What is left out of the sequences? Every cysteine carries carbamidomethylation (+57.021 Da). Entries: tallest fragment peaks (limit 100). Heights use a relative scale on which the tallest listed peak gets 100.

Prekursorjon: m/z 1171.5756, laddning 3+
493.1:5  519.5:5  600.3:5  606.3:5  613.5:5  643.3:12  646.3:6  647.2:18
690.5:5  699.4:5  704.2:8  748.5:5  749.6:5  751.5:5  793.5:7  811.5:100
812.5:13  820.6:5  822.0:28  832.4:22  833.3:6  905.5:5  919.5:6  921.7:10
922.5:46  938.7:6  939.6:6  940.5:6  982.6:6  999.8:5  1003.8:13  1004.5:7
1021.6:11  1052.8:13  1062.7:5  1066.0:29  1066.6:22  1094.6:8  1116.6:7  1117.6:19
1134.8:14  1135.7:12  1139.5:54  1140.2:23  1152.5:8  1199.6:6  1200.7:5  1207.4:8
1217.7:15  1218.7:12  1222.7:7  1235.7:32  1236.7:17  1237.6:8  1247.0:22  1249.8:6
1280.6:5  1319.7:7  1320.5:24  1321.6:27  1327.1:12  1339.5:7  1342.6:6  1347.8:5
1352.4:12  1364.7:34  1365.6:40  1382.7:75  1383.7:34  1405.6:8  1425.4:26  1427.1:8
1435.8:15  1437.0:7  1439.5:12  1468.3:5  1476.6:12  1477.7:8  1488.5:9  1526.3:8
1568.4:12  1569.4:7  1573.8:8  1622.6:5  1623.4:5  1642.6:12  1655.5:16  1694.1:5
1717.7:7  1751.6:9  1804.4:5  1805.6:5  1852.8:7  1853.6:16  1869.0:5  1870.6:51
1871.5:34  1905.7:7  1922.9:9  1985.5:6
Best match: LGDNTYPFLLTFPDYLPCSVM[+15.9949]LQPAPQDVGK
Certainty: strong
Modifications: oxidation on M21; Elemental formula: C161H242N36O48S2; Precursor error: +0.2 ppm; Explained intensity: 54%; Cleavages seen: 11 of 30; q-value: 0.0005; Stretches of unproven order: L1-Y6, P7-L9, P13-L16, P17-V20, L22-Q23, P24-A25, P26-V29, G30-K31
Fragment matches: 643.3 (y6), 811.5 (y8), 1052.8 (y10), 1199.6 (y11), 822.0 (y15 2+), 1066.0 (y19 2+), 1139.5 (y20 2+), 1247.0 (y22 2+), 1425.4 (y25 2+), 1021.6 (b9), 1134.8 (b10), 1235.7 (b11), 1382.7 (b12), 1435.8 (b25 2+), 1655.5 (b29 2+), 793.5 (y8-H2O), 922.5 (y9-NH3), 1280.6 (y12-H2O), 646.3 (b6-H2O), 647.2 (b6-NH3), 1004.5 (b9-NH3), 1116.6 (b10-H2O), 1117.6 (b10-NH3), 1217.7 (b11-H2O), 1364.7 (b12-H2O), 1365.6 (b12-NH3), 812.5 (y8 isotope), 1135.7 (b10 isotope), 1200.7 (y11 isotope), 1218.7 (b11-H2O isotope), 1236.7 (b11 isotope), 1383.7 (b12 isotope)

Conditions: Sampled organism(s): Rattus norvegicus. Retina proteins trypsin-digested, C18 cleanup; nanoLC (bioZen Peptide XB-C18, 15 cm, 100 min gradient) on LTQ Orbitrap Velos Pro, data-dependent acquisition, Orbitrap MS1 at 60,000, ion-trap CID MS/MS; label-free spectral counting. Proteolysis was carried out with trypsin. Measured on LTQ Orbitrap Velos. Fragments were measured at unit resolution, so match them within 0.5 m/z.